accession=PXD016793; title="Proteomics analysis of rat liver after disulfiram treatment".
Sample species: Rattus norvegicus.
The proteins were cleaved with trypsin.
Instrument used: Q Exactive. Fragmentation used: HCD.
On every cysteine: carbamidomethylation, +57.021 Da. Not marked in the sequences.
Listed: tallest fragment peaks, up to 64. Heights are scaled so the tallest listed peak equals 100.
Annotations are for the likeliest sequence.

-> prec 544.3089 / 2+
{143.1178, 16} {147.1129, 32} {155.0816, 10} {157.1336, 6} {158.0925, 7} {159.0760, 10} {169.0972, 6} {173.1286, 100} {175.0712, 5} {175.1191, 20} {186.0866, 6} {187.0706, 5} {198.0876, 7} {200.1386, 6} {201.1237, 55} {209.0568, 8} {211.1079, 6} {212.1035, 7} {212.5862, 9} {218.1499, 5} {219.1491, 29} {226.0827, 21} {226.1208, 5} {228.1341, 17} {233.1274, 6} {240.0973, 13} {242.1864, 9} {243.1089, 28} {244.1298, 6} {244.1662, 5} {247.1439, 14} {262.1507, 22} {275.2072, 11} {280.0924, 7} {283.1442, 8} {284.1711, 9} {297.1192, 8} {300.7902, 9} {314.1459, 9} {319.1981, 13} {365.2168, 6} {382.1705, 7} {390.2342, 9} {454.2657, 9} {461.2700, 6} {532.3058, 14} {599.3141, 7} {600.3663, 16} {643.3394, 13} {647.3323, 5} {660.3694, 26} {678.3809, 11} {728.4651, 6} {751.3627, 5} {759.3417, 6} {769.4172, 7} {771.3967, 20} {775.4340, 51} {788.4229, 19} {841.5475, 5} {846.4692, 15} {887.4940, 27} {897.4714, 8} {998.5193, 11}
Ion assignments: y1 +K 147.1129, y2 +A 218.1499, y3 +T 319.1981, y4 +A 390.2342, y5 +A 461.2700, y6 +A 532.3058, y7 +Q 660.3694, y8 +Q 788.4229, y9 +V 887.4940, b2 +SI 201.1237, b8 769.4172, y2-H2O 200.1386, y7-NH3 643.3394, y8-NH3 771.3967, a2 173.1286, int. AAT-H2O 226.1208, int. AAT 244.1298
Rank 1: SIVQQAAATAK, probability 99%
PTMs: none
Chemical formula: C46H82N14O16
Calculated monoisotopic mass: 1086.6033 Da
Share of listed intensity explained: 41%
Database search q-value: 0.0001
Protein match: Epiplakin 1 (Eppk1, A0A8I6AHY5)
Protein positions: 555-565
Taxon: Rattus norvegicus
Measured neutral mass: 1086.603 Da
Order not shown by the fragments: S1-I2
Looks chimeric with: NQAPPGLYTK, 2+, precursor 544.79. Ions: b2 243.1089, b3 314.1459, y6 678.3809, y7 775.4340, y8 846.4692